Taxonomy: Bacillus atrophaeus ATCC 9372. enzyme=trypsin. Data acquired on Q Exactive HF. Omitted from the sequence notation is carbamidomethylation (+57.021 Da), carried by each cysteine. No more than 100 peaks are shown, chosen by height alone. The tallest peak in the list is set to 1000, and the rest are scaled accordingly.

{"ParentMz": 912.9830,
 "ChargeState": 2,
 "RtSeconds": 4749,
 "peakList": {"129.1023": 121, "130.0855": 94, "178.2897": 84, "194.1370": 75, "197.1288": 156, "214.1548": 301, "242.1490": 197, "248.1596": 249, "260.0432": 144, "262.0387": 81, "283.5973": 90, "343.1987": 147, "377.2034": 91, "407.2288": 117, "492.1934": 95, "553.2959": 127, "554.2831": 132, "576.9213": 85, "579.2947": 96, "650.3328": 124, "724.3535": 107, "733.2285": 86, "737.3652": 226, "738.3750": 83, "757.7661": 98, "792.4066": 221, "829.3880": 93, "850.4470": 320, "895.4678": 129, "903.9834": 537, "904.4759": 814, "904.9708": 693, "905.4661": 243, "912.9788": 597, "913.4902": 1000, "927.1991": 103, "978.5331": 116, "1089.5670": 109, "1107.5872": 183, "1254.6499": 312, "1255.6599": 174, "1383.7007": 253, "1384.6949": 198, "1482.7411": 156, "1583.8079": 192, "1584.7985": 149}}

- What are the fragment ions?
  [(248.1596, "y2 +TK"), (377.2034, "y3 +E"), (579.2947, "y5 +TT"), (650.3328, "y6 +A"), (737.3652, "y7 +S"), (850.4470, "y8 +L"), (978.5331, "y9 +K"), (1107.5872, "y10 +E"), (1254.6499, "y11 +F"), (1383.7007, "y12 +E"), (1583.8079, "y14 +TV"), (792.4066, "y14++"), (242.1490, "b2 +QL"), (343.1987, "b3 +T"), (129.1023, "y1-H2O"), (130.0855, "y1-NH3"), (1089.5670, "y10-H2O"), (553.2959, "b5-H2O"), (554.2831, "b5-NH3"), (214.1548, "a2"), (903.9834, "prec-H2O++"), (904.4759, "prec-NH3++"), (912.9788, "prec++"), (738.3750, "y7 isotope"), (904.9708, "prec-NH3++ isotope"), (905.4661, "prec-NH3++ 2nd isotope"), (1255.6599, "y11 isotope"), (1384.6949, "y12 isotope"), (1584.7985, "y14 isotope")]

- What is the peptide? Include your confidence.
  QLTVEFEKLSATTETK 99%